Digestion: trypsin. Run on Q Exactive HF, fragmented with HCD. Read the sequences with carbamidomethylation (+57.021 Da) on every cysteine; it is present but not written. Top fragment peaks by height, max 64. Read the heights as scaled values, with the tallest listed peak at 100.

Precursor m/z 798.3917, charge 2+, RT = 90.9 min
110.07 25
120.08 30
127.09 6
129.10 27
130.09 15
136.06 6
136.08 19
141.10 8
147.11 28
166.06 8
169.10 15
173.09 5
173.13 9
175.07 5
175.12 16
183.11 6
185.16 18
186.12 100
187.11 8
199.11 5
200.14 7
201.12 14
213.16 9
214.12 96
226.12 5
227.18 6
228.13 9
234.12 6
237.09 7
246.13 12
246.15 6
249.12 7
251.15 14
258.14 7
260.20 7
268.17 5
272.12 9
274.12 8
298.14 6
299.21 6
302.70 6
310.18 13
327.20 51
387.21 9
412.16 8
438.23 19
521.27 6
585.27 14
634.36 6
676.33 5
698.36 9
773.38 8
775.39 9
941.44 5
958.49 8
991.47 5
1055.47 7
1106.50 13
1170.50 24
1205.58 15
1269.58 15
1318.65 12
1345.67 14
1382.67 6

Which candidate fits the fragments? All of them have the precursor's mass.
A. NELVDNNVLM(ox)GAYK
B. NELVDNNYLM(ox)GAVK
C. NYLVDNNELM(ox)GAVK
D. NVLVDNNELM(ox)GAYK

Answer: D, NVLVDNNELM(ox)GAYK.

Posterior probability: 99%
Matched peaks:
y1-H2O: 129.10
y1-NH3: 130.09
immonium Y: 136.08
y1: 147.11
int VL-CO: 185.16
a2: 186.12
int VL: 213.16
b2: 214.12
a3: 299.21
y2: 310.18
b3: 327.20
y4: 438.23
y5-CH4SO: 521.27
y5: 585.27
y6-CH4SO: 634.36
y6: 698.36
y8: 941.44
y9: 1055.47
y10-CH4SO: 1106.50
y10: 1170.50
y11-CH4SO: 1205.58
y11: 1269.58
y12: 1382.67